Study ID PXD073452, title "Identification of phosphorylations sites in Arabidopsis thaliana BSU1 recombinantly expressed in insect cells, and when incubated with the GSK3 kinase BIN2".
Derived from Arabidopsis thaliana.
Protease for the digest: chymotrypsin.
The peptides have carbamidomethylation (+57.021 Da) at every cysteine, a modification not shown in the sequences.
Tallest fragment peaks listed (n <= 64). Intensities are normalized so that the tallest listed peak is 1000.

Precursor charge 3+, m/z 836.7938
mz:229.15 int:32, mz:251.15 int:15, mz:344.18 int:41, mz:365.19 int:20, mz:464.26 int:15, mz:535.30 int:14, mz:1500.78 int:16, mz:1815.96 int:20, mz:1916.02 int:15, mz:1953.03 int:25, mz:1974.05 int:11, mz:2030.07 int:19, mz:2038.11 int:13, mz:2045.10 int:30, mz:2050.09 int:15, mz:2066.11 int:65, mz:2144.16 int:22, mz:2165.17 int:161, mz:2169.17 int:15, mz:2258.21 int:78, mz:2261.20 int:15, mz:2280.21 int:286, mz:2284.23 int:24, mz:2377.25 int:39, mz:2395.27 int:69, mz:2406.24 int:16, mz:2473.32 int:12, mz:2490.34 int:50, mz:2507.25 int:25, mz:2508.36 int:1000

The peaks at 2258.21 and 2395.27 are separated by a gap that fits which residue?
The observed gap, 137.06, agrees with the residue mass of histidine (H), 137.06.

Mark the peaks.
y2 +PL (229.15); y3 +D (344.18); y17 (1974.05); y18 +A (2045.10); y19 +V (2144.16); y20 +N (2258.21); y21 +H (2395.27); b2 +IH (251.15); b3 +N (365.19); b4 +V (464.26); b5 +A (535.30); b13 (1500.78); b17 (1953.03); b18 +L (2066.11); b19 +V (2165.17); b20 +D (2280.21); b21 +P (2377.25); a18 (2038.11); parent (2508.36)

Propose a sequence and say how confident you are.
1) IHNVAGVCHRDLKPQNLLVDPL (99%)

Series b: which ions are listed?
b2, b3, b4, b5, b13, b17, b18, b19, b20 and b21.

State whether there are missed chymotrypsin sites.
The number of missed sites is 3: after L12, L17 and L18.